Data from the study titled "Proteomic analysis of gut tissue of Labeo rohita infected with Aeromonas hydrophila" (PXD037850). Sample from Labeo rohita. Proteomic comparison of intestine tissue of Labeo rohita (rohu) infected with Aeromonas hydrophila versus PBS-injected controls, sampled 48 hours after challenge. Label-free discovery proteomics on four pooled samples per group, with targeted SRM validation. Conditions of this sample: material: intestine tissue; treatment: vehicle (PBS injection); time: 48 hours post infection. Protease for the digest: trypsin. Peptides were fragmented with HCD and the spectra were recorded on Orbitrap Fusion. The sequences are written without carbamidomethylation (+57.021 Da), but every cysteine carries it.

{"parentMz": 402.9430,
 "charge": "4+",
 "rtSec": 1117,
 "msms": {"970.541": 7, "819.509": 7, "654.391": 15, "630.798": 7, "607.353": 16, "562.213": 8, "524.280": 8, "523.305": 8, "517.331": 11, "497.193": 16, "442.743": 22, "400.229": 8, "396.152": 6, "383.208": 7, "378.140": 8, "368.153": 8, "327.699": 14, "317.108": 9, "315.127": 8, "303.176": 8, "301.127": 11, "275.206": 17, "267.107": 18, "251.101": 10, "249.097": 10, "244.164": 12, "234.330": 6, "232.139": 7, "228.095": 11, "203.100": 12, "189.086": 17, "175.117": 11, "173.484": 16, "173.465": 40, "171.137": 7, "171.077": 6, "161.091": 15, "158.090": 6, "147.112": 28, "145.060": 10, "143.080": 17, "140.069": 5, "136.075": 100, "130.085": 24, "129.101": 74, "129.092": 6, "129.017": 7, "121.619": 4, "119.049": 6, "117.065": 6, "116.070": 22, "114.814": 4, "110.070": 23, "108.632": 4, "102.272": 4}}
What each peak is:
147.112: y1
275.206: y2
517.331: y4
654.391: y5
327.699: y5²⁺
442.743: y7²⁺
524.280: y8²⁺
189.086: b2
562.213: b6
129.101: y1-H2O
130.085: y1-NH3
383.208: y6-H2O²⁺
171.077: b2-H2O
228.095: b3-H2O
315.127: b4-H2O
161.091: a2
117.065: internal GS-CO
145.060: internal GS
249.097: internal EH-H2O
267.107: internal EH
317.108: internal SND
368.153: internal TEH
378.140: internal EHE-H2O
396.152: internal EHE
497.193: internal TEHE
110.070: imm(H)
136.075: imm(Y)
Matches:
#1 STGSNDYTEHEIKK (prob. 99%)
Modifications: none; Intensity explained: 64%; Backbone bonds with an ion: 7 of 13; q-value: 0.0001; Protein match: Basigin isoform X1 (ROHU_003888, A0A498NT52); Location: 154-167; Neutral mass: 1607.743 Da; Residues whose order the peaks leave open: S1-T2, G3-D6, T8-E9, E11-I12